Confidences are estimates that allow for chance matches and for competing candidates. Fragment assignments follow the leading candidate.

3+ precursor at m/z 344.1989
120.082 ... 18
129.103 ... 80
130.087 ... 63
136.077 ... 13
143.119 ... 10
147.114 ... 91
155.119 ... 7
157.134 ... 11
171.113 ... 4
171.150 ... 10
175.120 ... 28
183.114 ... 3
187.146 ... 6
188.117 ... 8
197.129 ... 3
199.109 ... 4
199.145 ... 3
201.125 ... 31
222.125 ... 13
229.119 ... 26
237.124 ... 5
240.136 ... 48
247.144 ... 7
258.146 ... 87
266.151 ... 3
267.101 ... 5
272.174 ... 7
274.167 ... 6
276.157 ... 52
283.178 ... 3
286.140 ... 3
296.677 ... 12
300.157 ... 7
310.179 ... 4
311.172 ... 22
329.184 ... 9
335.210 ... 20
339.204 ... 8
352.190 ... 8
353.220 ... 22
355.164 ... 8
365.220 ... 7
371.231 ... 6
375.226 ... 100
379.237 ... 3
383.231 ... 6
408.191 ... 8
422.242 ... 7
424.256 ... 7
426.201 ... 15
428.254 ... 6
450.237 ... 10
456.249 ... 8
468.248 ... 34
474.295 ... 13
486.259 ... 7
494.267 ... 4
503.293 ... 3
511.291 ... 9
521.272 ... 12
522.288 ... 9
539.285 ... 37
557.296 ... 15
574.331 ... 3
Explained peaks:
129.103	y1-H2O
130.087	y1-NH3
143.119	int(AV-CO)
147.114	y1
171.113	int(AV)
171.150	int(VV-CO)
188.117	y3^2
199.145	int(VV)
201.125	int(LD-CO)
229.119	int(LD)
240.136	b2-H2O
258.146	b2
276.157	y2
286.140	int(DAV)
300.157	int(LDA)
353.220	b3-H2O
371.231	b3
375.226	y3
428.254	int(KLDA)
468.248	b4-H2O
474.295	y4
486.259	b4
539.285	b5-H2O
557.296	b5
Best match: EKLDAVVEK, probability 99%
PTMs: none; Elemental formula: C45H79N11O16; Error: +4.1 ppm; Bond coverage: 7 of 8; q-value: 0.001; Neutral mass: 1029.575 Da

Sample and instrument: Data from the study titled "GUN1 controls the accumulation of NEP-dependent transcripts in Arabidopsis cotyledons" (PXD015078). This one is from Arabidopsis thaliana. Experimental condition: strain: Col-0; genotype: wild type; material: seedlings (cotyledons); treatment: lincomycin; time: 6 days after sowing; extract: soluble protein fraction. Cleavage enzyme: trypsin. The measurements were made on Q Exactive.